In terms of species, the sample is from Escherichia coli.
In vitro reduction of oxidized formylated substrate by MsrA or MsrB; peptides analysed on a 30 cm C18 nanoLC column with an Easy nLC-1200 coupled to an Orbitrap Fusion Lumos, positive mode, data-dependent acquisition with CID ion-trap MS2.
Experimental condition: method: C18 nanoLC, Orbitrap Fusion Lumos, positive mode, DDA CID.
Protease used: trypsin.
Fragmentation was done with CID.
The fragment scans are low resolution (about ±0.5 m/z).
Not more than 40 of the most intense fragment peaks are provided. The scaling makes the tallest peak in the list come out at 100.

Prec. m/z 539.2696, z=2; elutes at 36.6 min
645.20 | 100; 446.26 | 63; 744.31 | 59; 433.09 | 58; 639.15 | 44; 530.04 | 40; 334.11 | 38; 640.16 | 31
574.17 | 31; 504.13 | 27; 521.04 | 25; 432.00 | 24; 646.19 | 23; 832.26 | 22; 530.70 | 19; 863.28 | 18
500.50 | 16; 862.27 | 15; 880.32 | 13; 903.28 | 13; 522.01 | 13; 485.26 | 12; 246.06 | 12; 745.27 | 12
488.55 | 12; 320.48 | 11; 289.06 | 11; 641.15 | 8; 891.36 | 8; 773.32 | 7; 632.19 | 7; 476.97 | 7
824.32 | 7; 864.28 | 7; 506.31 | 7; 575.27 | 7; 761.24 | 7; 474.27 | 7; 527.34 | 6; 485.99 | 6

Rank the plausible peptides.
DAFVAQEAAR
Reliability: 0.99

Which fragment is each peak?
246.06 y2; 574.17 y5; 645.20 y6; 744.31 y7; 891.36 y8; 334.11 b3; 433.09 b4; 504.13 b5; 632.19 b6; 761.24 b7; 832.26 b8; 903.28 b9; 485.99 b5-H2O; 446.26 y4 or y8²⁺; 530.04 parent-H2O²⁺; 575.27 y5 M+1; 646.19 y6 M+1; 745.27 y7 M+1

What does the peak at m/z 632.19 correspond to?
The annotation at m/z 632.19 is b6, which stands for the first 6 residues (DAFVAQ), charge 1+.